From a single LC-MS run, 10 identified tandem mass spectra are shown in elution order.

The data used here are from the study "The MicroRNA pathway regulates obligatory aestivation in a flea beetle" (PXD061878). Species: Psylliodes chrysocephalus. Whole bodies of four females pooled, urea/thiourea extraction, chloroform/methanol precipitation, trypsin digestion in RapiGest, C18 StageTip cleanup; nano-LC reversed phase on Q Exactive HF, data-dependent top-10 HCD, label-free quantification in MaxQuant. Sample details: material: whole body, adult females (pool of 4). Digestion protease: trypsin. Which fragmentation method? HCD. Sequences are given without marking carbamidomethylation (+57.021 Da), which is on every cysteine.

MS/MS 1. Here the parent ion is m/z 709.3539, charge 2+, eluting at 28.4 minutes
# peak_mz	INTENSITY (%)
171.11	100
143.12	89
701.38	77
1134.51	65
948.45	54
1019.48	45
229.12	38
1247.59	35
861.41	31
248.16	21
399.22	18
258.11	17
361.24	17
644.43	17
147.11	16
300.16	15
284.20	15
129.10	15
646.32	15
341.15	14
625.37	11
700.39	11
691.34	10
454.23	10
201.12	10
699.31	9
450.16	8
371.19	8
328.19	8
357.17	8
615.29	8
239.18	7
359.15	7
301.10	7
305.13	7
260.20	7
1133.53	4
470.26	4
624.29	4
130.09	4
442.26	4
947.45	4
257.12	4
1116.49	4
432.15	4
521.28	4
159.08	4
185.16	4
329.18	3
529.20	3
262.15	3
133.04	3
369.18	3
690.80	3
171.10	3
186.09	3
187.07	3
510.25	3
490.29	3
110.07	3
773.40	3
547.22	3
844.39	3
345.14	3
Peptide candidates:
1. AVLDASCPNQ[Deamidated]ITK (highly likely)
2. AVLDASCPN[Deamidated]QITK (less likely)
Too few site-determining ions to place the modification firmly.
Peak identities (first sequence):
129.10 → y1-H2O
130.09 → y1-NH3
133.04 → imm. C(cam)
143.12 → a2
147.11 → y1
159.08 → int(AS)
171.11 → b2
187.07 → int(DA)
201.12 → int(LD-CO)
229.12 → int(LD)
248.16 → y2
284.20 → b3
300.16 → int(LDA)
328.19 → int(VLD)
341.15 → int(PNQ[Deamidated])
361.24 → y3
399.22 → b4
442.26 → a5
454.23 → int(PNQ[Deamidated]I)
470.26 → b5
490.29 → y4
510.25 → y9^2
624.29 → y11^2
699.31 → b7-H2O
701.38 → y6
844.39 → y7-NH3
861.41 → y7
948.45 → y8
1019.48 → y9
1134.51 → y10
1247.59 → y11

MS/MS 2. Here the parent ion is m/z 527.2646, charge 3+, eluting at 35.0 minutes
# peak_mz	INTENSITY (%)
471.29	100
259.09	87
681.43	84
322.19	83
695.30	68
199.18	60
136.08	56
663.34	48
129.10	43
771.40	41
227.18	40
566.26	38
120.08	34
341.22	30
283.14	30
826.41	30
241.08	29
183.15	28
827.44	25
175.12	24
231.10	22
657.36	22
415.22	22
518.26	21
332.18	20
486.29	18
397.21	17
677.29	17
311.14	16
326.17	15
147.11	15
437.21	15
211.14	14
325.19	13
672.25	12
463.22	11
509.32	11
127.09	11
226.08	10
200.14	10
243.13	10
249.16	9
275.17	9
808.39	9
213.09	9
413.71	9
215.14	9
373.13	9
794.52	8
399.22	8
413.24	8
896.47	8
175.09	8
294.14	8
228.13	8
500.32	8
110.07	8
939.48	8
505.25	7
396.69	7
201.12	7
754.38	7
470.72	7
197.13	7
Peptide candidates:
1. KAGTGIENIEEDFR via the M+1 peak (almost certain)
Peak identities:
120.08 → b3-H2O^2
175.12 → y1
200.14 → b2
322.19 → y2
437.21 → y3
566.26 → y4
657.36 → b7
677.29 → y5-H2O
695.30 → y5
754.38 → b8-NH3
771.40 → b8
808.39 → y6

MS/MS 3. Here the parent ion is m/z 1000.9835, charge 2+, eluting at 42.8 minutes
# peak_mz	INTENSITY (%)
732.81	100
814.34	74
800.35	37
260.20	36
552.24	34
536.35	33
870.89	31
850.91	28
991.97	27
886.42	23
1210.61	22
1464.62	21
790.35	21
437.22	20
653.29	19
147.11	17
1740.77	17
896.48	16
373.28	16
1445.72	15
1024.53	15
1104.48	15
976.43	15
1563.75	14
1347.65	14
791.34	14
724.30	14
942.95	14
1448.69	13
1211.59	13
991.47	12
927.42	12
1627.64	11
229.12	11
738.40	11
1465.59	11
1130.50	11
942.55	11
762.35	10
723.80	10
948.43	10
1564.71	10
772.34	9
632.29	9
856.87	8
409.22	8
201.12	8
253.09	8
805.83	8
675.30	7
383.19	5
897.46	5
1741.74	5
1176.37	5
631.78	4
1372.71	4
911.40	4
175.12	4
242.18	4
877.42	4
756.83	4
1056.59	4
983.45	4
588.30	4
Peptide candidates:
1. DIAHDTHWQSASDYLIK via the M+1 peak (almost certain)
Peak identities:
147.11 → y1
201.12 → a2
229.12 → b2
242.18 → y2-H2O
253.09 → int(HD)
260.20 → y2
373.28 → y3
409.22 → a4
437.22 → b4
536.35 → y4
552.24 → b5
631.78 → b11^2
653.29 → b6
675.30 → b12^2
723.80 → b13-H2O^2
724.30 → b13-NH3^2
732.81 → b13^2
738.40 → y6
762.35 → a7
772.34 → b7-H2O
790.35 → b7
805.83 → b14-NH3^2
814.34 → b14^2
850.91 → y14^2
870.89 → b15^2
877.42 → y15-H2O^2
886.42 → y15^2
896.48 → y8
927.42 → b16^2
942.95 → y16^2
948.43 → a8
976.43 → b8
991.47 → p-H2O^2
991.97 → p-NH3^2
1024.53 → y9
1104.48 → b9
1210.61 → y10
1347.65 → y11
1464.62 → b13
1563.75 → y13
1740.77 → b15

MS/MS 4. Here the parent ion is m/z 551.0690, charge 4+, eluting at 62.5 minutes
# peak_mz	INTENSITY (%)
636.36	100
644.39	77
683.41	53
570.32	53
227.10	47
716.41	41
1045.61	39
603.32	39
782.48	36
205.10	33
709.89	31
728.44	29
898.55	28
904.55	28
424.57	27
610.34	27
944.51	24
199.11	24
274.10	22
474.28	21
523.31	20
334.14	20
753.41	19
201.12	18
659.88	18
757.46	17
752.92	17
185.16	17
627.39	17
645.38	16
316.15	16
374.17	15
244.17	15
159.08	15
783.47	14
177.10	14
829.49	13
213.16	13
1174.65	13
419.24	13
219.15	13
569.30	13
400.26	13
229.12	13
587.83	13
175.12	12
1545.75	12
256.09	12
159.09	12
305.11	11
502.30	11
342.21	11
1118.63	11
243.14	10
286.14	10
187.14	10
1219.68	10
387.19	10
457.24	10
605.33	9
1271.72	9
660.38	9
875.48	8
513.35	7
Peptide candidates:
1. NKVDILVFPEFGLTNIRPK via the M+1 peak (almost certain)
Peak identities:
243.14 → b2
244.17 → y2
334.14 → int(EFG)
342.21 → b3
374.17 → int(FPE)
400.26 → y3
424.57 → y11^3
457.24 → b4
513.35 → y4
523.31 → y9^2
570.32 → b5
587.83 → y10^2
627.39 → y5
636.36 → y11^2
683.41 → b6
709.89 → y12^2
728.44 → y6
782.48 → b7
898.55 → y8
1045.61 → y9
1174.65 → y10
1271.72 → y11

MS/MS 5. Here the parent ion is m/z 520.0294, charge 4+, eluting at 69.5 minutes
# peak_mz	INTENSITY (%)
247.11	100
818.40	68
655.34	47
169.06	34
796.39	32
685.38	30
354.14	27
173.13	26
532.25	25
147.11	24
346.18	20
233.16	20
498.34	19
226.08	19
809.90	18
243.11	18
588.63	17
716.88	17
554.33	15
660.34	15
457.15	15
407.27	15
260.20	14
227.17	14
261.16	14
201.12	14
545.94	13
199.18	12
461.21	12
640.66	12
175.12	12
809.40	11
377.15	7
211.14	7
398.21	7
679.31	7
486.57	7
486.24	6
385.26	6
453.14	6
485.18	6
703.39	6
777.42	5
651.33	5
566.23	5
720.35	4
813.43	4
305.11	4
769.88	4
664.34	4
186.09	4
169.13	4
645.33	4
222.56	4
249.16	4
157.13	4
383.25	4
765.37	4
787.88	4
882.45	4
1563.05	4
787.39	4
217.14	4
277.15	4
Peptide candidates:
1. ISLKPETTNLLALLADNGR, carrying a calcium ion in place of two protons (+37.947 Da) at an undetermined site (highly likely)
Peak identities:
173.13 → a2
175.12 → y1
201.12 → b2
346.18 → y3
461.21 → y4
532.25 → y5
588.63 → y16^3
645.33 → y6
655.34 → y18^3
660.34 → b12^2
716.88 → b13^2
769.88 → y14^2
809.40 → y15-H2O^2
809.90 → y15-NH3^2
818.40 → y15^2
882.45 → y16^2

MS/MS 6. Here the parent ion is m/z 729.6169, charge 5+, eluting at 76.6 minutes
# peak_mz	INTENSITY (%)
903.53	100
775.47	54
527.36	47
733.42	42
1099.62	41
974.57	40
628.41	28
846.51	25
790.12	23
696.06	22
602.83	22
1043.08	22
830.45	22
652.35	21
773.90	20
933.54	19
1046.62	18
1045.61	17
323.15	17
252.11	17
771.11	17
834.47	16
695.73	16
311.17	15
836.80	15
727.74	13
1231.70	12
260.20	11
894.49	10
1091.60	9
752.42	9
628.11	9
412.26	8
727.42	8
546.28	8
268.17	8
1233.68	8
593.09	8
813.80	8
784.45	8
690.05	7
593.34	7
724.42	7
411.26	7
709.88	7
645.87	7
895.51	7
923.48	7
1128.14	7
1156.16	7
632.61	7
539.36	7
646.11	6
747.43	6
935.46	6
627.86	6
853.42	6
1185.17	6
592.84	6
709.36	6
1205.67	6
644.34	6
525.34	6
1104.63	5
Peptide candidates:
1. NHAPIKDFPAIVNEIKPSILIGASAAAGAFTPAVLK via the M+2 peak (almost certain)
Peak identities:
252.11 → b2
260.20 → y2
268.17 → int(PAV)
323.15 → b3
411.26 → int(PSIL)
527.36 → y5
546.28 → b10^2
593.34 → y13-H2O^2
602.83 → b11^2
628.41 → y6
695.73 → b19^3
696.06 → b19^3+i
733.42 → b20^3
771.11 → b21^3
773.90 → b14^2
775.47 → y7
790.12 → b22^3
813.80 → b23^3
830.45 → b15^2
846.51 → y8
894.49 → b16^2
903.53 → y9
923.48 → b8
974.57 → y10
1043.08 → b19^2
1045.61 → y11
1046.62 → y11+i
1099.62 → b20^2
1104.63 → y23-NH3^2
1156.16 → b21^2

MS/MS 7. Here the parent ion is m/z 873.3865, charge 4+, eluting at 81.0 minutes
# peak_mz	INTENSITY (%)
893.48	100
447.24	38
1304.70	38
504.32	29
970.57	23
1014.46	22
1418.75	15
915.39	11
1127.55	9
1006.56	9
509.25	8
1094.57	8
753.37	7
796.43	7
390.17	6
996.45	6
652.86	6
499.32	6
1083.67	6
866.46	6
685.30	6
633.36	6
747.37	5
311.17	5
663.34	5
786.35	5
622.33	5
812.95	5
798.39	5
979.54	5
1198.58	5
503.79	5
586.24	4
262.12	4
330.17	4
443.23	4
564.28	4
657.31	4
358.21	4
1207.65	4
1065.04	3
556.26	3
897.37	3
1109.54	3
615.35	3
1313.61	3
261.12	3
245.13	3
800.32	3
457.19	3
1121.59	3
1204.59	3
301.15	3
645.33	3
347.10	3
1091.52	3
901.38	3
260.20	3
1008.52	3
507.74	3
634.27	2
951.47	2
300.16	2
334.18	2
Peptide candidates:
1. LTDPETEEVLADCMGQEDDDGYIPYEPFLK via the M+1 peak (almost certain)
Peak identities:
245.13 → int(PF)
260.20 → y2
261.12 → int(PY)
300.16 → int(LAD)
330.17 → b3
334.18 → int(GYI)
347.10 → int(ADC)
358.21 → int(PFL)
390.17 → int(PYE)
447.24 → y7^2
457.19 → int(PETE)
503.79 → y8^2
504.32 → y4
556.26 → b5
586.24 → int(PETEE)
615.35 → y5-H2O
633.36 → y5
657.31 → b6
685.30 → int(PETEEV)
747.37 → int(PYEPFL)
786.35 → b7
796.43 → y6
893.48 → y7
915.39 → b8
996.45 → b9-H2O
1006.56 → y8
1014.46 → b9
1109.54 → b10-H2O
1127.55 → b10
1198.58 → b11
1313.61 → b12

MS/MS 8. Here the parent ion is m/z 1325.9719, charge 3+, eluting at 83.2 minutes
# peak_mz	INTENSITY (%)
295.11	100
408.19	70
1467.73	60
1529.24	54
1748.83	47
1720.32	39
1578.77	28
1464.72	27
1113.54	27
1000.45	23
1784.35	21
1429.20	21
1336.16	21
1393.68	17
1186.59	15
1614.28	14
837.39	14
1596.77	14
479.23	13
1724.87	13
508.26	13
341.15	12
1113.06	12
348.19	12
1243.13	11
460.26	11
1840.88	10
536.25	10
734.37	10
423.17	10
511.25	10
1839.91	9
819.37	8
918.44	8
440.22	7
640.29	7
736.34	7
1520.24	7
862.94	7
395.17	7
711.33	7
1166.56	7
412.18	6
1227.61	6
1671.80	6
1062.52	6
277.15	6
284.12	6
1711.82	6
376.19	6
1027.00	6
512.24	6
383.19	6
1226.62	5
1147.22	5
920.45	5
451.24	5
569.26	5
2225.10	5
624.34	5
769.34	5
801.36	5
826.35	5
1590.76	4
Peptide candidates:
1. MYLAGPDAVEAADWLFTANVDKEPGSIIYTCSLNSR via the M+1 peak (almost certain)
Peak identities:
277.15 → int(YL)
284.12 → int(PDA)
295.11 → b2
341.15 → int(AGPD)
348.19 → int(YLA)
376.19 → y3
383.19 → int(PDAV)
408.19 → b3
451.24 → a4
479.23 → b4
508.26 → a5
536.25 → b5
734.37 → y13^2
736.34 → y6
801.36 → b8-H2O
819.37 → b8
837.39 → y7
862.94 → y15^2
918.44 → b9
920.45 → y16^2
1000.45 → y8
1027.00 → y18^2
1062.52 → y19^2
1113.06 → y20^2
1113.54 → y9
1186.59 → y21^2
1226.62 → y10
1227.61 → y34^3
1243.13 → y22^2
1336.16 → y23^2
1393.68 → y24^2
1429.20 → y25^2
1464.72 → y26^2
1467.73 → y13
1520.24 → y27-H2O^2
1529.24 → y27^2
1578.77 → y28^2
1596.77 → y14
1614.28 → y29^2
1671.80 → y30^2
1711.82 → y31-NH3^2
1720.32 → y31^2
1724.87 → y15
1748.83 → y32^2
1784.35 → y33^2
1839.91 → y16
1840.88 → y34^2
2225.10 → y20

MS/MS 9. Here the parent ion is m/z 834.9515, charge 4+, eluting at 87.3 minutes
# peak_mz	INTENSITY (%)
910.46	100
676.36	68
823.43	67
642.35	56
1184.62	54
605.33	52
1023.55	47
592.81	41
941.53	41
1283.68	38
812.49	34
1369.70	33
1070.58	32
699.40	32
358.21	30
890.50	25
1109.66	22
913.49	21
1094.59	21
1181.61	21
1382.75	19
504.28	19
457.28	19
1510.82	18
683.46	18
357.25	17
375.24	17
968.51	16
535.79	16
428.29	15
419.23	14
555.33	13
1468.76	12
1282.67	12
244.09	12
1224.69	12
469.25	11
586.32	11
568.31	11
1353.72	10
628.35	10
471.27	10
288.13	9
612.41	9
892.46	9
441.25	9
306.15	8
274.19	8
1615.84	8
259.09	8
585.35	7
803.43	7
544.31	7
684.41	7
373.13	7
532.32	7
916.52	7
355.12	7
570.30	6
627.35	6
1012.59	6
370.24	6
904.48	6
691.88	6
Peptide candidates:
1. KGAITDILEENVVQPLFVSTSALSFATETVR via the M+1 peak (almost certain)
Peak identities:
244.09 → int(EN)
259.09 → int(EE)
274.19 → y2
288.13 → int(SFA-H2O)
306.15 → int(SFA)
355.12 → int(EEN-H2O)
358.21 → y3-NH3
370.24 → b4
373.13 → int(EEN)
375.24 → y3
419.23 → int(ALSF)
457.28 → int(PLFV)
471.27 → b9^2
504.28 → y4
535.79 → b10^2
544.31 → int(PLFVS)
568.31 → b6-H2O
586.32 → b6
592.81 → b11^2
605.33 → y5
642.35 → b12^2
676.36 → y6
691.88 → b13^2
699.40 → b7
812.49 → b8
823.43 → y7
892.46 → y8-H2O
904.48 → y17-H2O^2
910.46 → y8
913.49 → y17^2
941.53 → b9
968.51 → y18-H2O^2
1023.55 → y9
1070.58 → b10
1094.59 → y10
1181.61 → y11
1184.62 → b11
1282.67 → y12
1283.68 → b12
1369.70 → y13
1382.75 → b13
1468.76 → y14
1510.82 → b14
1615.84 → y15

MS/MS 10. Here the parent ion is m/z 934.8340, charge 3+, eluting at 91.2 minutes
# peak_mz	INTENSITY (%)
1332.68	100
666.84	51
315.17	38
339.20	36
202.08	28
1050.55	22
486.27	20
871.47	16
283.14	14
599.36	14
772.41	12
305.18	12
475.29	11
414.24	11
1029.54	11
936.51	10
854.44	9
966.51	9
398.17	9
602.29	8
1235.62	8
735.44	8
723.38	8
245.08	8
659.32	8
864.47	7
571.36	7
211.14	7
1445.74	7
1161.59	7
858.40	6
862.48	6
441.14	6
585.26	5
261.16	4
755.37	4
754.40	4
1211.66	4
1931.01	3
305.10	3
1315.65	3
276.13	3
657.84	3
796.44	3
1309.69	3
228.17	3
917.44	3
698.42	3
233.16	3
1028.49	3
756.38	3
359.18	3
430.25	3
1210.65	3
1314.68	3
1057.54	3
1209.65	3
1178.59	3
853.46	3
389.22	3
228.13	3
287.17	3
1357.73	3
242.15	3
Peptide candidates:
1. SNLVGMGIVPLQFLPGQN[Deamidated]AEFLGLTGK via the M+1 peak (highly likely)
Peak identities:
202.08 → b2
211.14 → int(PL)
228.13 → int(NL)
242.15 → int(LQ)
276.13 → int(QF)
283.14 → int(PGQ)
287.17 → a3
305.18 → y3
315.17 → b3
339.20 → int(PLQ)
359.18 → int(GMGI)
389.22 → int(LQF)
398.17 → int(PGQN[Deamidated])
414.24 → b4
475.29 → y5
486.27 → int(PLQF)
585.26 → b6-NH3
602.29 → b6
657.84 → y13-H2O^2
659.32 → b7
666.84 → y13^2
723.38 → y14^2
735.44 → y7
754.40 → b8-H2O
755.37 → b8-NH3
772.41 → b8
853.46 → b9-H2O
854.44 → b9-NH3
864.47 → y8
871.47 → b9
1050.55 → y10
1161.59 → y11-NH3
1178.59 → y11
1209.65 → b12
1210.65 → b12+i
1211.66 → b12+2i
1235.62 → y12
1314.68 → y13-H2O
1315.65 → y13-NH3
1332.68 → y13
1357.73 → y26^2
1445.74 → y14
1931.01 → y18